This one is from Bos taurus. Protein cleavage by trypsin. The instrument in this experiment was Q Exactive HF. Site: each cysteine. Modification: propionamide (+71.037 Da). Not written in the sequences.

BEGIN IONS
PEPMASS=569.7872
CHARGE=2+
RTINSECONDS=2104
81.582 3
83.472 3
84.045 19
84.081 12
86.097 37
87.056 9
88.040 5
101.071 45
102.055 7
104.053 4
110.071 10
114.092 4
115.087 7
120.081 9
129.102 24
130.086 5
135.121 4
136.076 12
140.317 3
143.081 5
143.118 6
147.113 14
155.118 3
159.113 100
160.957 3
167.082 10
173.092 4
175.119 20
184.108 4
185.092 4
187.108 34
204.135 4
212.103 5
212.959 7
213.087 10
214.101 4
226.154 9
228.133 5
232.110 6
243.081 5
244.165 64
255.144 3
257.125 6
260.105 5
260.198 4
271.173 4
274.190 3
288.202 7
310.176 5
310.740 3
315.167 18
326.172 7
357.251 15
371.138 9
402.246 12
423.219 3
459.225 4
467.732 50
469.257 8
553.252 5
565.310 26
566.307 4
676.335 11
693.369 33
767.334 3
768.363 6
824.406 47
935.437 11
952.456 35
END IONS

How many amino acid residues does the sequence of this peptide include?
9 residues in total.

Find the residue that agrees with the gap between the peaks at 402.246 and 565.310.
Observed difference: 163.064. Matching residue: tyrosine (Y). Residue mass: 163.063.

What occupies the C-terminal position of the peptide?
Arginine, symbol R.

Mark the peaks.
| m/z | ion |
|---|---|
| 175.119 | y1 |
| 288.202 | y2 |
| 402.246 | y3 |
| 565.310 | y4 |
| 693.369 | y5 |
| 824.406 | y6 |
| 952.456 | y7 |
| 187.108 | b2 |
| 315.167 | b3 |
| 271.173 | y2-NH3 |
| 676.335 | y5-NH3 |
| 935.437 | y7-NH3 |
| 159.113 | a2 |
| 228.133 | internal VQ |
| 232.110 | internal QM-CO |
| 260.105 | internal QM |
| 84.045 | Imm-Q-NH3 |
| 86.097 | Imm-L/I |
| 87.056 | Imm-N |
| 101.071 | Imm-Q |
| 104.053 | Imm-M |
| 136.076 | Imm-Y |

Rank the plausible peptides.
SVQMQYNLR (confidence 99%)

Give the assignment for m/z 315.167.
mz=315.167; ion=b3; description=the first 3 residues (SVQ), charge 1+

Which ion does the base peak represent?
At m/z 159.113: a2, corresponding to the first 2 residues (SV), charge 1+, minus CO.